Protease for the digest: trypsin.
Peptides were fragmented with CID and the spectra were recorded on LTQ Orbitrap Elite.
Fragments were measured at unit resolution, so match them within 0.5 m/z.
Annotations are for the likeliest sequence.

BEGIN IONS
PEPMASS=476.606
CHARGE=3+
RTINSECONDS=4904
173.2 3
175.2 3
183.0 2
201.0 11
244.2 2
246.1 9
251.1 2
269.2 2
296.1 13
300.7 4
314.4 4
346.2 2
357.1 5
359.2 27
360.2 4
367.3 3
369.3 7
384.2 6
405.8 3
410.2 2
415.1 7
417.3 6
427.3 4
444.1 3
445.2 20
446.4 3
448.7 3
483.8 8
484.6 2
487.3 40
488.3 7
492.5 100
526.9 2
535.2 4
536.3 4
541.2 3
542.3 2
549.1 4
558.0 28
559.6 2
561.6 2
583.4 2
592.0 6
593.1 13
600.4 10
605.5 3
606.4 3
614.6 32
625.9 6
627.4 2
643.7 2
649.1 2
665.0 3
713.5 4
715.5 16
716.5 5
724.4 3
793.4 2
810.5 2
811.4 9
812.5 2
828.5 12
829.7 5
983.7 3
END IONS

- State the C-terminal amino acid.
  R (arginine).

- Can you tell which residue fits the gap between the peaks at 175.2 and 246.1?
  Here the gap is 70.9, a match for alanine (A) with its residue mass of 71.0.

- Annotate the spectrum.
  173.2 a2, 175.2 y1, 201.0 b2, 244.2 y4++, 246.1 y2, 296.1 b3-H2O or y7+++, 300.7 y5++, 357.1 b6++, 359.2 y3, 360.2 y3 isotope, 427.3 b4-H2O, 445.2 b4, 446.4 b4 isotope, 487.3 y4, 488.3 y4 isotope, 492.5 y8++, 535.2 b9++, 558.0 y9++, 592.0 b10++, 600.4 y5, 614.6 y10++, 665.0 y11++, 713.5 b6, 715.5 y6, 716.5 y6 isotope, 811.4 b7-NH3, 812.5 b7-NH3 isotope, 828.5 b7, 829.7 b7 isotope, 983.7 y8

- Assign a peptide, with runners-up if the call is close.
  VTIMPK[+43.0058]DIQLAR
Est. probability: 90%
Other contenders: none found

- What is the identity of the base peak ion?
  The peak at m/z 492.5 belongs to y8++, i.e. the last 8 residues (PKDIQLAR), charge 2+.

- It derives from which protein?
  Histone H3.2 (P68428, Triticum aestivum), residues 118 to 129 (other genes whose proteins hold it: 22).